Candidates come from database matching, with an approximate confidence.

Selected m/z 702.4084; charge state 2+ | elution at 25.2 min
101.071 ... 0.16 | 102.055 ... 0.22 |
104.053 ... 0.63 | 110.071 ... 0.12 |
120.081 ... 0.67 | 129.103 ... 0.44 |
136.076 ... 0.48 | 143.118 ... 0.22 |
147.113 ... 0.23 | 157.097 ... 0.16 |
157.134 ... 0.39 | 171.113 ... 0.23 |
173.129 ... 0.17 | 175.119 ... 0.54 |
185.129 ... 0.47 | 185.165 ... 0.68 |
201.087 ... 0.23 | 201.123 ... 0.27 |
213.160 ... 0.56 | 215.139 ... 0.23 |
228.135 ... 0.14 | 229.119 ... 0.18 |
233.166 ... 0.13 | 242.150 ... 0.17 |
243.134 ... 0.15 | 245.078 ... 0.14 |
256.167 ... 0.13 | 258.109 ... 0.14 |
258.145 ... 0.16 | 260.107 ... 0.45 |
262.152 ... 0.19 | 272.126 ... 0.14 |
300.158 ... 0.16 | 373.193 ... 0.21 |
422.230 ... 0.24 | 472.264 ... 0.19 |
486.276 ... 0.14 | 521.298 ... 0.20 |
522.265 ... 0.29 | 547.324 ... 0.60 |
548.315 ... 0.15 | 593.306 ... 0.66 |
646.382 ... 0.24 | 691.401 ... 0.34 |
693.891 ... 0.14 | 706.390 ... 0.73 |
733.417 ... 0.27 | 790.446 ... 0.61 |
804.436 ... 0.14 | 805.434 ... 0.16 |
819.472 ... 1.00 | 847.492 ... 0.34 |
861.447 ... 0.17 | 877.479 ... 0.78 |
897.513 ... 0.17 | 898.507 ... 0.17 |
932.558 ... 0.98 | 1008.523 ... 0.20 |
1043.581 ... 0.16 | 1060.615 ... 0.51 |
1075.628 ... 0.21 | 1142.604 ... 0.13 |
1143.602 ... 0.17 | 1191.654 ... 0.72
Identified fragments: [(175.12, "y1"), (522.27, "y4"), (593.31, "y5"), (706.39, "y6"), (819.47, "y7"), (932.56, "y8"), (1060.62, "y9"), (1191.65, "y10"), (213.16, "b2"), (472.26, "b4"), (1043.58, "y9-NH3"), (185.17, "a2"), (693.89, "parent-NH3++"), (157.13, "int(LA-CO)"), (185.13, "int(LA)"), (201.09, "int(AE)"), (242.15, "int(QL)"), (260.11, "int(MQ)"), (373.19, "int(MQL)"), (486.28, "int(MQLL)"), (101.07, "imm Q"), (102.06, "imm E"), (104.05, "imm M"), (120.08, "imm F")]
Rank 1: LVMQLLLAFAER
Confidence: 99%
PTMs: none | Error: +1.1 ppm | Backbone bonds with an ion: 8 of 11 | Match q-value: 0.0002 | Source protein: Nucleoid occlusion factor SlmA (slmA, Q9KVD2) | Location: 88-99 | Taxon: Vibrio cholerae | Residues whose order the peaks leave open: L1-V2, F9-E11

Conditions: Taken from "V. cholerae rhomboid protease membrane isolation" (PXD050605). Organism(s): Vibrio cholerae O1 biovar El Tor str. N16961. Conditions of this sample: strain: N16961; material: membrane fraction; fraction: gel band 10. The proteins underwent trypsin digestion. Acquired on Orbitrap Fusion Lumos.